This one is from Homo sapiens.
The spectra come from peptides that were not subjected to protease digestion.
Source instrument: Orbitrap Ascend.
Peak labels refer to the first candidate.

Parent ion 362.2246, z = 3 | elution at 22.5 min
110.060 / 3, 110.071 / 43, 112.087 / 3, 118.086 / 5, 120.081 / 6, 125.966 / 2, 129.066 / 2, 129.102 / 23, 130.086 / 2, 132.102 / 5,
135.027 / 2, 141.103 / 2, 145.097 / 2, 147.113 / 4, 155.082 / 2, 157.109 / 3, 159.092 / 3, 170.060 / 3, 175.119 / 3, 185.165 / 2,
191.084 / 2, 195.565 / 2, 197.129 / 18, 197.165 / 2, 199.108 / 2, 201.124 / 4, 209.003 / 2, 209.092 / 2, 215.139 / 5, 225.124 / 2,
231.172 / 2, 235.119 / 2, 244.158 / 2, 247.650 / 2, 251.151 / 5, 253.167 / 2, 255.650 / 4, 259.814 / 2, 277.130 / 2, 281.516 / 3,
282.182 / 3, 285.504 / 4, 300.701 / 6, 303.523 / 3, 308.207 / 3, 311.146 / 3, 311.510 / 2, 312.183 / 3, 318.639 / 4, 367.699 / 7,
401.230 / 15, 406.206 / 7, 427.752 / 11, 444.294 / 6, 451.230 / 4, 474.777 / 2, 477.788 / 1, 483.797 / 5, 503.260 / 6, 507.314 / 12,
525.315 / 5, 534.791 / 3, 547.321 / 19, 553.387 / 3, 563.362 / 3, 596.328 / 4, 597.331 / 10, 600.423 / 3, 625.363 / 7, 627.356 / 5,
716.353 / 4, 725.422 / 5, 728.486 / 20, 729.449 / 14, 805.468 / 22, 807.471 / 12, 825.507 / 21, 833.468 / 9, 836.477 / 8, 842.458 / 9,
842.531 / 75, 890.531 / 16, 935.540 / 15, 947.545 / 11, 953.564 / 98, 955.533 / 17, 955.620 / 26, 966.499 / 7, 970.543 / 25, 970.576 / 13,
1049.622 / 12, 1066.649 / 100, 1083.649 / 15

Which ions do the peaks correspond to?
imm. R-NH3: 112.087
y1: 132.102
a2: 215.139
b2-H2O: 225.124
y2: 231.172
y7^3: 281.516
y5^2: 300.701
b5-H2O^2: 312.183
b7^2: 427.752
y4: 444.294
y6: 728.486
y7-NH3: 825.507
b7-H2O: 836.477
y7: 842.531
b8: 953.564
y8: 955.620

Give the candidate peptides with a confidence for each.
{"ELNKRGRVL": "confident, 99%"}